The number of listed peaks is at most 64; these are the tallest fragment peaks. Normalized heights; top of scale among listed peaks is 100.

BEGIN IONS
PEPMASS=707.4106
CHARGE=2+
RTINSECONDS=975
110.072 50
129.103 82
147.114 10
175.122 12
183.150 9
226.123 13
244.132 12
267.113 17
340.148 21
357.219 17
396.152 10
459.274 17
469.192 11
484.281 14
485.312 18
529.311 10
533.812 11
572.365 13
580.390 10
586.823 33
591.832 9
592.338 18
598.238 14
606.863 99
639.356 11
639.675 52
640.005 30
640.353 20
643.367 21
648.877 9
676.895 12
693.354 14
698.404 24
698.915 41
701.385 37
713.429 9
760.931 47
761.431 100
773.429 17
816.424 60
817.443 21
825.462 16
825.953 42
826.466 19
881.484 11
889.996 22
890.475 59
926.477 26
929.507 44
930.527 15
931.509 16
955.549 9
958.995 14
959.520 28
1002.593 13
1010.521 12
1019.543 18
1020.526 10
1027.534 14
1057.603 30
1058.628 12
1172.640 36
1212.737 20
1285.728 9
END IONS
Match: KLDKIDELGGAVR
Reliability: 99%
Elemental formula: C61H108N18O20
Calculated monoisotopic mass: 1412.7987 Da
Precursor mass error: +5.6 ppm
Explained intensity: 27%
Bond coverage: 9 of 12
Protein: Methylmalonyl-CoA mutase (DEACI_2477, A0A8S0W3L3)
Location: 420-432
Species: Acididesulfobacillus acetoxydans
Precursor neutral mass: 1412.807 Da
Annotated peaks: 816.424 [y8], 929.507 [y9], 698.915 [p-17(2+)], 1172.640 [y11], 586.823 [y11(2+)], 1057.603 [y10], 698.404 [p-18(2+)], 643.367 [y12(2+)], 485.312 [b4], 459.274 [y5], 357.219 [b3], 572.365 [y6], 175.122 [y1], 580.390 [b5-18], 529.311 [y10(2+)], 1285.728 [y12], 713.429 [b6], 955.549 [b8]

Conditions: Sample source (organism): Acididesulfobacillus acetoxydans. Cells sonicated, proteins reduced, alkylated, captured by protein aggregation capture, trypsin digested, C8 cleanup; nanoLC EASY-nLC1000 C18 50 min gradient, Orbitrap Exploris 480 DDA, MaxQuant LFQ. Sample details: strain: DSM 29876; material: cells; medium: anoxic basal medium with glycerol and yeast extract; time: mid-exponential phase; treatment: sulfate as electron acceptor (20 mM sulfate). Digestion was done with trypsin. Spectra were acquired by HCD fragmentation; the instrument was Orbitrap Exploris 480.